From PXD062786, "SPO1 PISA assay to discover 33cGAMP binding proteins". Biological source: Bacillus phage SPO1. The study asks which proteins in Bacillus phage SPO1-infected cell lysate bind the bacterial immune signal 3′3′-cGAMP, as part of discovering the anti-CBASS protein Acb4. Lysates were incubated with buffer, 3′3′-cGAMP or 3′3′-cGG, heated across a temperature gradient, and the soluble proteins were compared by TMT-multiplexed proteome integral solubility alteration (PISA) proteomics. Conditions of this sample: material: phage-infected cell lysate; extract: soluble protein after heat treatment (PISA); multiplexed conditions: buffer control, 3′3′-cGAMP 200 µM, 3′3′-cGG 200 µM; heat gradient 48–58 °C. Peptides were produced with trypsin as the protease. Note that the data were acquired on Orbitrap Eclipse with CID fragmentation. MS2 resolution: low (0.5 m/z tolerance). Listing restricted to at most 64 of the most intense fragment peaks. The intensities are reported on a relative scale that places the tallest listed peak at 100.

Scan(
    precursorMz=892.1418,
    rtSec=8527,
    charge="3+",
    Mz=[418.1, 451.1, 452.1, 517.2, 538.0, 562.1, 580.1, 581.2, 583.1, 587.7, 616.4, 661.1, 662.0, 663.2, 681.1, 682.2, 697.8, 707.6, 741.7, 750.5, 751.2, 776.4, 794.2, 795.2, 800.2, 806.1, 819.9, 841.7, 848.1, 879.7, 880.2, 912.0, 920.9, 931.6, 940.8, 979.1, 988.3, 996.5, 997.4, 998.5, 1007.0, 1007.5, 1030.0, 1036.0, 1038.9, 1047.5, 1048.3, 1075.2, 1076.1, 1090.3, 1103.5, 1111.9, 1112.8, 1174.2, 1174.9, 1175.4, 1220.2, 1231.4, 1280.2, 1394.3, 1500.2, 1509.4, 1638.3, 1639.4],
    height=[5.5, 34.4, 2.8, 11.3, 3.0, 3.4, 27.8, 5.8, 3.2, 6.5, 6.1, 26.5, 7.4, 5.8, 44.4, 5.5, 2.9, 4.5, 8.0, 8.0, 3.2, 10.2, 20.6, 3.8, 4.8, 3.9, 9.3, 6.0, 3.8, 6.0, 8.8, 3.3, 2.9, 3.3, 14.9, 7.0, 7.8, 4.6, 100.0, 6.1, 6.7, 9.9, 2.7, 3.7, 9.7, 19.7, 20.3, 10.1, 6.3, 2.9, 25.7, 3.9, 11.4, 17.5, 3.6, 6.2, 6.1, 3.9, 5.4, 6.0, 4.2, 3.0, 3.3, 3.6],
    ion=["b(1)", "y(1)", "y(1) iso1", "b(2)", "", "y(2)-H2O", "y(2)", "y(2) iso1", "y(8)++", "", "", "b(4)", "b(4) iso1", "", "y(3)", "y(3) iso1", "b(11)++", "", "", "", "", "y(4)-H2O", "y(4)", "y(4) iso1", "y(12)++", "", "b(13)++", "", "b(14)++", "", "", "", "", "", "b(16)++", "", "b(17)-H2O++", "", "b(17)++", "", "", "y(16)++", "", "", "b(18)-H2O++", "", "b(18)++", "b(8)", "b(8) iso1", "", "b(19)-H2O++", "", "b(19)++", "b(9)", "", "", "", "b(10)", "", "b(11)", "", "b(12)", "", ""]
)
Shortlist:
1. [+304.2071]-LVGSPPGYVGYDEGGQLTEK[+304.2071] [firm, 99%]
Modifications: a TMTpro tag on the N-terminus and a TMTpro tag on K20; Chemical formula: C108[13C]14H190N24[15N]4O38; Monoisotopic mass: 2673.4147 Da; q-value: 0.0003; Observed mass: 2673.404 Da